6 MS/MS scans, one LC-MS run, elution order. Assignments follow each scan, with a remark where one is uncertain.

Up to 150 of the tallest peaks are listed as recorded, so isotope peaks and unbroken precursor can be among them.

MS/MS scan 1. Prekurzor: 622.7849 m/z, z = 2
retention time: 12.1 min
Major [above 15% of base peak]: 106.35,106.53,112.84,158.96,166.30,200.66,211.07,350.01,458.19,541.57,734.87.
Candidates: unknown
Measured neutral mass: 1243.555 Da

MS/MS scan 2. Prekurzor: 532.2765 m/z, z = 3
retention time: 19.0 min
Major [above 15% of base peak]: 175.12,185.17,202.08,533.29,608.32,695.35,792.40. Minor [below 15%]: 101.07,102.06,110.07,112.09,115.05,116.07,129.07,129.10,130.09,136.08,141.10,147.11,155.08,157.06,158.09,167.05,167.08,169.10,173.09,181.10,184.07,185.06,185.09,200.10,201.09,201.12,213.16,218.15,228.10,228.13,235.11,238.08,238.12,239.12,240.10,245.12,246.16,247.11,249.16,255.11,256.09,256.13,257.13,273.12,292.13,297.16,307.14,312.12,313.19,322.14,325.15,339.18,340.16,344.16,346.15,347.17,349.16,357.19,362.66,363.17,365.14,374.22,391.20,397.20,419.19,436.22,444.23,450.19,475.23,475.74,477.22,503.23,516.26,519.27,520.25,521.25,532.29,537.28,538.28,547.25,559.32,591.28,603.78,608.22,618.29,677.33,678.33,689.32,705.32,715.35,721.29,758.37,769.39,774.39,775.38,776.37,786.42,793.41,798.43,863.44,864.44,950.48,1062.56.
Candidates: no peptide assigned
Measured neutral mass: 1593.808 Da
Seems to contain ions of: SNAPSAYQAR [z=2] - 175.12 y1, 202.08 b2, 246.16 y2, 273.12 b3, 374.22 y3, 537.28 y4, 608.32 y5, 695.35 y6, 792.40 y7, 863.44 y8

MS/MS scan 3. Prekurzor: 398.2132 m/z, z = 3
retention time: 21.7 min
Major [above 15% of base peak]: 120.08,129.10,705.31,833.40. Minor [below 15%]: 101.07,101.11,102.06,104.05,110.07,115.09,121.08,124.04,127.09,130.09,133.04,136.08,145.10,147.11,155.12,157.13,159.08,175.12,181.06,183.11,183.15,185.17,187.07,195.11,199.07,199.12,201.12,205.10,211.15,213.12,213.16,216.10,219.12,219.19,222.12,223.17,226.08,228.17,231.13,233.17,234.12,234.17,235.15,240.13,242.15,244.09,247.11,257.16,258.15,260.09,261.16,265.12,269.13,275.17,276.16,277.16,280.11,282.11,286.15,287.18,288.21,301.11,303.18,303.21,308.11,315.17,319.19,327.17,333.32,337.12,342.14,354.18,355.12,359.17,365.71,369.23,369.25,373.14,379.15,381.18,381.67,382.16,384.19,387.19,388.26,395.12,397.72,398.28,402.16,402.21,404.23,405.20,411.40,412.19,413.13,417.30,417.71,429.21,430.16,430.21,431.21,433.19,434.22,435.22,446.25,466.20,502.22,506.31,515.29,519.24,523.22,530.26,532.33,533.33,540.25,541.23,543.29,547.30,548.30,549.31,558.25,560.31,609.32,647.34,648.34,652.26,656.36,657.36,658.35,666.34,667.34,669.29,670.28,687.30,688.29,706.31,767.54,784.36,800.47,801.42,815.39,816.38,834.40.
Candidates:
- FLVKGENEEK (confidence 95%)
Precursor mass error: +3.5 ppm
Matched intensity: 64%
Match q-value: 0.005
Measured neutral mass: 1191.618 Da
Annotation: 147.11 y1, 276.16 y2, 405.20 y3, 519.24 y4, 705.31 y6, 833.40 y7, 261.16 b2, 129.10 y1-H2O, 130.09 y1-NH3, 258.15 y2-H2O, 387.19 y3-H2O, 502.22 y4-NH3, 687.30 y6-H2O, 815.39 y7-H2O, 816.38 y7-NH3, 233.17 a2, 159.08 internal GE-CO, 185.17 internal LV-CO, 187.07 internal GE, 213.16 internal LV, 216.10 internal EN-CO, 226.08 internal EN-H2O, 228.17 internal VK, 244.09 internal EN, 301.11 internal GEN, 355.12 internal ENE-H2O, 373.14 internal ENE, 398.28 internal LVKG, 429.21 internal KGEN, 430.16 internal GENE, 101.11 immonium K, 102.06 immonium E, 120.08 immonium F, 121.08 immonium F isotope, 234.17 a2 isotope, 277.16 y2 isotope, 706.31 y6 isotope, 834.40 y7 isotope

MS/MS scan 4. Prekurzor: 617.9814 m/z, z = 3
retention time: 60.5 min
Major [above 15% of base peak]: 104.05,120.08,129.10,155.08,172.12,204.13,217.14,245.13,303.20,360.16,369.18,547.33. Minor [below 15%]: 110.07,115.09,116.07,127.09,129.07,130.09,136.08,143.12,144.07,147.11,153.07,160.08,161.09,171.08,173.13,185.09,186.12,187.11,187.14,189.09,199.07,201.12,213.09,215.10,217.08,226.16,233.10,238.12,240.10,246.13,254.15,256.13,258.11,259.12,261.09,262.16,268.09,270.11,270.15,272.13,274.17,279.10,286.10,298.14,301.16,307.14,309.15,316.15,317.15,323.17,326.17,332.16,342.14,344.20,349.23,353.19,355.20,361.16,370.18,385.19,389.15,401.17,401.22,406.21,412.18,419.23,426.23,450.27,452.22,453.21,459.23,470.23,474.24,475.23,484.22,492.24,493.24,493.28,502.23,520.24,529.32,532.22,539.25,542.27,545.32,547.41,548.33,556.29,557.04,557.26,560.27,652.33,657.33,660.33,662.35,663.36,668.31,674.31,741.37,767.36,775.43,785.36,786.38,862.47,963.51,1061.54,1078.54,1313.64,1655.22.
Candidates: no reliable match
Measured neutral mass: 1850.922 Da
Seems to contain ions of: MISSTPGVDTSLDPFVGK [z=3] - 147.11 y1, 204.13 y2, 245.13 b2, 303.20 y3, 332.16 b3, 450.27 y4, 520.24 b5, 547.33 y5, 662.35 y6, 674.31 b7, 775.43 y7, 862.47 y8, 963.51 y9, 1078.54 y10

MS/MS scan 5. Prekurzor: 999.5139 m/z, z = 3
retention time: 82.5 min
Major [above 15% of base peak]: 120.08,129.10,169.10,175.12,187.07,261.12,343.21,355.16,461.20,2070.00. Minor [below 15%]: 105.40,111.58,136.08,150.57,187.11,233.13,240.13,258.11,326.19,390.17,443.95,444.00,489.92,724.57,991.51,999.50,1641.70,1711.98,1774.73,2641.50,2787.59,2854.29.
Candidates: no reliable match
Measured neutral mass: 2995.520 Da

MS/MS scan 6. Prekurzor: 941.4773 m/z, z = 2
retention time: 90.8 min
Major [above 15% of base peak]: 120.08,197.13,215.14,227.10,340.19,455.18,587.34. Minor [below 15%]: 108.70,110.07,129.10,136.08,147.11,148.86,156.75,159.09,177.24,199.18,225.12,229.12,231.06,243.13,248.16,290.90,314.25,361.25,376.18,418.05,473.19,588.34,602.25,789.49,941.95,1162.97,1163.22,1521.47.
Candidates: unidentified
Measured neutral mass: 1880.940 Da

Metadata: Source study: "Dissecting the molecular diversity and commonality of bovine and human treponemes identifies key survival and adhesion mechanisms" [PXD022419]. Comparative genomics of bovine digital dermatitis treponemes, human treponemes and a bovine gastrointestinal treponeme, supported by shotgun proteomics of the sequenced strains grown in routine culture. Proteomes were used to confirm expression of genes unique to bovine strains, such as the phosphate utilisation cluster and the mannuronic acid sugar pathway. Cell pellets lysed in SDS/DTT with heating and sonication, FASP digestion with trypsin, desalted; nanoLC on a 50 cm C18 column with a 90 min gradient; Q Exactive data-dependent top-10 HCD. Sample conditions: material: cell pellet. Digest: trypsin. Tandem mass spectra were obtained on Q Exactive.